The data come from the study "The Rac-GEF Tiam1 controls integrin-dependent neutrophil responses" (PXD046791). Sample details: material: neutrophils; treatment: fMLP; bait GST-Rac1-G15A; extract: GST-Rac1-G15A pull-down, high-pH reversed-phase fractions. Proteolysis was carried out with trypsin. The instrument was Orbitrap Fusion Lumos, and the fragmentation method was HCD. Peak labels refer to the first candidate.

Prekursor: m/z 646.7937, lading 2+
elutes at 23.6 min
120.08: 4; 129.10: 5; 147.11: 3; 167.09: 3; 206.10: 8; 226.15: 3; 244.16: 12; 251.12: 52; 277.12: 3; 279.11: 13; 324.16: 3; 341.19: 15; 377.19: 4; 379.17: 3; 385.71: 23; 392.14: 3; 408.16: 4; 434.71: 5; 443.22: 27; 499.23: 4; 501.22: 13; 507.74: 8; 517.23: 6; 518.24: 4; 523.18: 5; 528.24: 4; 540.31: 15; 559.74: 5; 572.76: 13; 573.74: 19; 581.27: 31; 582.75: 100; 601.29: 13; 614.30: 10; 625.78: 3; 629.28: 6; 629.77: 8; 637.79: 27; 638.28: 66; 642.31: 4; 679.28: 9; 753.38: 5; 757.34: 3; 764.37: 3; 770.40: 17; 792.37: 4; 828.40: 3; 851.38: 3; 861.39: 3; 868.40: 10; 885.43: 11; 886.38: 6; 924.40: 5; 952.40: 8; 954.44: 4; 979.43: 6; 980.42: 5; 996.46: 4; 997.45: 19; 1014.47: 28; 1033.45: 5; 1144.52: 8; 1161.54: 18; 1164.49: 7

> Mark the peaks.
[(147.11, "y1"), (341.19, "y2"), (501.22, "y3"), (614.30, "y4"), (770.40, "y5"), (385.71, "y5++"), (885.43, "y6"), (443.22, "y6++"), (1014.47, "y7"), (507.74, "y7++"), (1161.54, "y8"), (581.27, "y8++"), (279.11, "b2"), (408.16, "b3"), (523.18, "b4"), (679.28, "b5"), (792.37, "b6"), (952.40, "b7"), (573.74, "b8++"), (129.10, "y1-H2O"), (324.16, "y2-NH3"), (753.38, "y5-NH3"), (377.19, "y5-NH3++"), (868.40, "y6-NH3"), (434.71, "y6-NH3++"), (996.46, "y7-H2O"), (997.45, "y7-NH3"), (499.23, "y7-NH3++"), (1144.52, "y8-NH3"), (572.76, "y8-NH3++"), (251.12, "a2"), (764.37, "a6"), (924.40, "a7"), (637.79, "precursor-H2O++"), (638.28, "precursor-NH3++"), (277.12, "internal FE"), (392.14, "internal FED"), (120.08, "imm F")]

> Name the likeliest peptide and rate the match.
MFEDRLC(cam)H(cam)K
Reliability: 90%

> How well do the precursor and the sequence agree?
-5.7 ppm, based on a calculated m/z of 646.7974.

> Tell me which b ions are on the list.
b2, b3, b4, b5, b6, b7 and b8.